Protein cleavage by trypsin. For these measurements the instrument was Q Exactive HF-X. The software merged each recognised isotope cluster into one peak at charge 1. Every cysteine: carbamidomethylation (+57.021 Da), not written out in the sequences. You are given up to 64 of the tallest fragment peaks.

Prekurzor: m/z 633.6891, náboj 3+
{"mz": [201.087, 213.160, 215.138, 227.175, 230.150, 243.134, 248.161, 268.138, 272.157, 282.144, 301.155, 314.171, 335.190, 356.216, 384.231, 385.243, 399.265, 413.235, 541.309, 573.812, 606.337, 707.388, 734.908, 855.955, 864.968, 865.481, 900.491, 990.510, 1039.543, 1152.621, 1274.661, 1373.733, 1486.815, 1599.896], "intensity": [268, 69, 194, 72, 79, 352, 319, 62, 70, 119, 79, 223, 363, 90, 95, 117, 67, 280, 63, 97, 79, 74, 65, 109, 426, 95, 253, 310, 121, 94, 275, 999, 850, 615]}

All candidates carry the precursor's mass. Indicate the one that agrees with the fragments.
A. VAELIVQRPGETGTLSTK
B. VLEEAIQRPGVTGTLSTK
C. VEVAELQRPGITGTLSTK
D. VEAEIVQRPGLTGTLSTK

Candidate A.

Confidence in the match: 0.99
Ions assigned:
int. AE	201.087
int. IV	213.160
int. TL	215.138
int. LI	227.175
y2-H2O+	230.150
int. EL	243.134
y2+	248.161
a3+	272.157
b3-H2O+	282.144
int. AEL	314.171
y3+	335.190
int. ELI	356.216
int. VQR	384.231
a4+	385.243
b4+	413.235
y11++	573.812
y6+	606.337
y7+	707.388
y14-H2O++	734.908
y16-H2O++	855.955
y16++	864.968
y17++	900.491
y10+	990.510
y12+	1274.661
y13+	1373.733
y14+	1486.815
y15+	1599.896